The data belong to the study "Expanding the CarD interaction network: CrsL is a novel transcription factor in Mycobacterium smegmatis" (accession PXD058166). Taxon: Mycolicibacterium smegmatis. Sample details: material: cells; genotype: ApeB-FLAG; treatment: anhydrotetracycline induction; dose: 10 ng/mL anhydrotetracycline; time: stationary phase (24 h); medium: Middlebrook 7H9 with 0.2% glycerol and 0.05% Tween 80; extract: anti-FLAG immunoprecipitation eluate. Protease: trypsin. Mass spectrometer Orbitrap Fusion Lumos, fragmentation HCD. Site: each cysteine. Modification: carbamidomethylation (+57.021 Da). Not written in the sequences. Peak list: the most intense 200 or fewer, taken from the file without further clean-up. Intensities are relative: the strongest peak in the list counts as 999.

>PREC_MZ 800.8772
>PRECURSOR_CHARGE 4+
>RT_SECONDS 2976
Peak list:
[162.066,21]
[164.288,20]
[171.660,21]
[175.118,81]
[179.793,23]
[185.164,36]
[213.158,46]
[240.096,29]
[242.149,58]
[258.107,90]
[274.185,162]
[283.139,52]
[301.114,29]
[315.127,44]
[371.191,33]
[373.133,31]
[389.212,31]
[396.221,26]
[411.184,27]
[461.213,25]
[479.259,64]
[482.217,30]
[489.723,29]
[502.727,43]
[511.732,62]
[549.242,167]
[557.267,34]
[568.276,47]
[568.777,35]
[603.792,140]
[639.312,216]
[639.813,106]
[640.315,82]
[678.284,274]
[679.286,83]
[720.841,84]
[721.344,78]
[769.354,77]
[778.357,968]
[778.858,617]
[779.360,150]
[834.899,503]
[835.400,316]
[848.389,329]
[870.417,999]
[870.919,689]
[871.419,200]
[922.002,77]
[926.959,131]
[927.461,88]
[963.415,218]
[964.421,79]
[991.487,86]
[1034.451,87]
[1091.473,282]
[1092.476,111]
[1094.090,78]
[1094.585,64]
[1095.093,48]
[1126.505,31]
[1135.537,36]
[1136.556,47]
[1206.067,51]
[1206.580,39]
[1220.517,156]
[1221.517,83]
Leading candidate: GASADRPEHTLAAYDLALQEGADGLECDVR
Probability: 99%
PTMs: only the fixed ones; Elemental formula: C133H210N40O50S; Monoisotopic mass: 3199.4840 Da; Mass error: -1.4 ppm; Intensity explained: 90%; Cleavages seen: 20 of 29; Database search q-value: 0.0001; Measured neutral mass: 3199.480 Da; Order taken from the database: G1-H9, G24-L25
Fragment assignments:
* 175.118 = y(1)
* 240.096 = int(QE-H2O)
* 242.149 = int(LQ)
* 258.107 = int(QE)
* 274.185 = y(2)
* 301.114 = int(GADG)
* 315.127 = int(QEG)
* 371.191 = int(LQE)
* 373.133 = int(EGAD)
* 389.212 = y(3)
* 461.213 = b(9)++
* 502.727 = b(10)-H2O++
* 511.732 = b(10)++
* 549.242 = y(4)
* 568.276 = b(11)++
* 568.777 = b(11)++ M+1
* 603.792 = b(12)++
* 639.312 = b(13)++
* 639.813 = b(13)++ M+1
* 640.315 = b(13)++ M+2
* 678.284 = y(5)
* 679.286 = y(5) M+1
* 720.841 = b(14)++
* 721.344 = b(14)++ M+1
* 769.354 = b(15)-H2O++
* 778.357 = b(15)++
* 778.858 = b(15)++ M+1
* 779.360 = b(15)++ M+2
* 834.899 = b(16)++
* 835.400 = b(16)++ M+1
* 848.389 = y(7)
* 870.417 = b(17)++
* 870.919 = b(17)++ M+1
* 871.419 = b(17)++ M+2
* 926.959 = b(18)++
* 927.461 = b(18)++ M+1
* 963.415 = y(8)
* 964.421 = y(8) M+1
* 1034.451 = y(9)
* 1091.473 = y(10)
* 1092.476 = y(10) M+1
* 1135.537 = b(11)
* 1220.517 = y(11)
* 1221.517 = y(11) M+1